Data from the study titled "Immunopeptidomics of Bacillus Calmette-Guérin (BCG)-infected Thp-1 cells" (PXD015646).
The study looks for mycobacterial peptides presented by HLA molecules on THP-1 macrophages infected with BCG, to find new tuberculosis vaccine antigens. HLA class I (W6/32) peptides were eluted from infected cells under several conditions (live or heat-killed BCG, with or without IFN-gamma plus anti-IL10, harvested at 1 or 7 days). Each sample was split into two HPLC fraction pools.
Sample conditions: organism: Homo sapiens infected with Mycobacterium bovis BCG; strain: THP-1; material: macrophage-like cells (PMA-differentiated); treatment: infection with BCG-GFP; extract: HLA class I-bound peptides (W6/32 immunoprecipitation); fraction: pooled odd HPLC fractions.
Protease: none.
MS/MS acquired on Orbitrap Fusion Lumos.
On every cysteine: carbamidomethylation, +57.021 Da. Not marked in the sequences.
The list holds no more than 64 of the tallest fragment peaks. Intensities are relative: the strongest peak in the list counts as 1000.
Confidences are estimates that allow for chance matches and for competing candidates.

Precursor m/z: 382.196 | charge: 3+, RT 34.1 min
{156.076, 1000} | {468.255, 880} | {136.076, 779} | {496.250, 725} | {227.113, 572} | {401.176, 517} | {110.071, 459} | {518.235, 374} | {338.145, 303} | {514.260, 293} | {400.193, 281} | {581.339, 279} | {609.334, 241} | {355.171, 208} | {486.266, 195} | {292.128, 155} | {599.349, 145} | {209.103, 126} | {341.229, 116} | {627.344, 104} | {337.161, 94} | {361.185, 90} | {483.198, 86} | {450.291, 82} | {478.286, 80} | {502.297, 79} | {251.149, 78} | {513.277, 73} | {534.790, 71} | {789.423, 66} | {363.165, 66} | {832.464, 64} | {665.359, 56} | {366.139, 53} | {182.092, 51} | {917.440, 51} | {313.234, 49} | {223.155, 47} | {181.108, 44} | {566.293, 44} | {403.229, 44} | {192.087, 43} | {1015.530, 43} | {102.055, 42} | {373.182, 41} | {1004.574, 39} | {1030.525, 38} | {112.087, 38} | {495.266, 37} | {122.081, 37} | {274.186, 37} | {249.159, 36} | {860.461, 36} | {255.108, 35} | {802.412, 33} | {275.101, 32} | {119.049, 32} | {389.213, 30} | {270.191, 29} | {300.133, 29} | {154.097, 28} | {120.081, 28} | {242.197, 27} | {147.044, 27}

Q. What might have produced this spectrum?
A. EDRIIYQAH
Match confidence: firm, 99%
Lower-ranked matches: none

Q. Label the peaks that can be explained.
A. y1 (156.076), immonium Y (136.076), b4-H2O (496.250), y2 (227.113), b3 (401.176), immonium H (110.071), y4 (518.235), y3-NH3 (338.145), b4 (514.260), b5-H2O (609.334), y3 (355.171), a4 (486.266), internal YQ (292.128), a5 (599.349), y2-H2O (209.103), b5 (627.344), y3-H2O (337.161), internal YQA (363.165), b3-H2O^2 (192.087), y8 (1015.530), a1 (102.055), a3 (373.182), immonium R-NH3 (112.087)
Probable co-eluting peptide: RLAHYIDRV/3 at m/z 381.55, with b2 (270.191), y2 (274.186), b3 (341.229), y3 (389.213), b4 (478.286), y4 (502.297), y5 (665.359)